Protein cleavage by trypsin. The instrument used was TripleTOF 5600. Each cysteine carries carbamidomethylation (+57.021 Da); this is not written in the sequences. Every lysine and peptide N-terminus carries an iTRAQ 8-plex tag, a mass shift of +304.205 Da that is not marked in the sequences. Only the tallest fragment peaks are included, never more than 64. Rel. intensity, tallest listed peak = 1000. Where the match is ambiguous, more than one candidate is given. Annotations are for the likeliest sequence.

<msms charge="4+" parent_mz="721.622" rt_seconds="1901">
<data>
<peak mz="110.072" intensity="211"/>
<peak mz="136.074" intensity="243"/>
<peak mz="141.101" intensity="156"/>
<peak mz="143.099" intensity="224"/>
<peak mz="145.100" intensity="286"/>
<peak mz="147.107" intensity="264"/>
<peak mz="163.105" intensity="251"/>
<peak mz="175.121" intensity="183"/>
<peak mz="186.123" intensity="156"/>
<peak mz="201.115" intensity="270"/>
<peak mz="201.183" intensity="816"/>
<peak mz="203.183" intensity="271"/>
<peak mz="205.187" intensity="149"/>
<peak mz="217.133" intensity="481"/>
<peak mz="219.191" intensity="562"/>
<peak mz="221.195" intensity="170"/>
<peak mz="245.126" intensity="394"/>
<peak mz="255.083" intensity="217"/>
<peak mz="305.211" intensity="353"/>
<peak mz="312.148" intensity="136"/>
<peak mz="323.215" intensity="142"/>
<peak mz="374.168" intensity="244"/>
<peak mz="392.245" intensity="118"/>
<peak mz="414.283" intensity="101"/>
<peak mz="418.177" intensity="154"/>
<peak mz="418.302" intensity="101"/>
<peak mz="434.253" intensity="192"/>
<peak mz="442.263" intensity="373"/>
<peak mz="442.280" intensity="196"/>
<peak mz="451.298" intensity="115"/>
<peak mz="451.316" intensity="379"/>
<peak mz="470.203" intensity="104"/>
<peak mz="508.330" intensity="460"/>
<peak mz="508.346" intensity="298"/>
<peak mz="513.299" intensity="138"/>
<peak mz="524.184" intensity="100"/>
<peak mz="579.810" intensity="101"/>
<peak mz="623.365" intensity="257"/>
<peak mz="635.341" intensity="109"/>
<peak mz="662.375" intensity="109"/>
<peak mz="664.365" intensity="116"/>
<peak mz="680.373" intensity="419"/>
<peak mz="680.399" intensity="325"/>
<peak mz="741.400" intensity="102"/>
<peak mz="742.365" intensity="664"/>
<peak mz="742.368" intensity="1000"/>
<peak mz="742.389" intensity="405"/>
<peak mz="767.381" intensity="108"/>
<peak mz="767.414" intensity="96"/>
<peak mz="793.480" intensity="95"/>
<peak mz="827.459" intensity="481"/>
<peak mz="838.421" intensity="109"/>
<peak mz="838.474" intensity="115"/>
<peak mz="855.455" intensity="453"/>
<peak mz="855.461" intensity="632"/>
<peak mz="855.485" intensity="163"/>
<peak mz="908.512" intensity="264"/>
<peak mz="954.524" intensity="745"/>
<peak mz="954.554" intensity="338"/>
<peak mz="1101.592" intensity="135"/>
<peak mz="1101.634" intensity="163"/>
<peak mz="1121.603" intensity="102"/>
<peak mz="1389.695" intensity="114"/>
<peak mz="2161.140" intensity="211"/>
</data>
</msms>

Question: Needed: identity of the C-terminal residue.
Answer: K, lysine.

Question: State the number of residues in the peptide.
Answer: 23 residues in total.

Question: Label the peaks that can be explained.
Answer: y(1) +K = 451.316; y(2) +G = 508.346; y(3) +N(deam) = 623.365; y(4) +G = 680.399; y(5) +L = 793.480; y(6) +D = 908.512; y(8) +NV = 1121.603; b(1) +H = 442.263; b(2) +A = 513.299; b(5) +GGD = 742.368; b(6) +I = 855.461; b(7) +V = 954.524; b(8) +F = 1101.592; b(9)^2 +G = 579.810; b(12) +SGS = 1389.695; y(4)-18 = 662.375; a(1) = 414.283; a(6) = 827.459; internal PFE = 374.168; imm(H) = 110.072; intact tag = 305.211

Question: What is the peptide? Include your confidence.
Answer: HAGGDIVFGSGSPFENVDLGN(deam)GK - 0.99

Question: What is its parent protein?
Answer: Malic enzyme (Ahy_B02g058031, A0A445ADN6), residues 461 to 483; the same sequence is also encoded elsewhere (other genes: 3).

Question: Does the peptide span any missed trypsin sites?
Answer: None were missed.

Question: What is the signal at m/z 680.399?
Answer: The peak at m/z 680.399 is the ion y(4), which here means the last 4 residues (GNGK), charge 1+.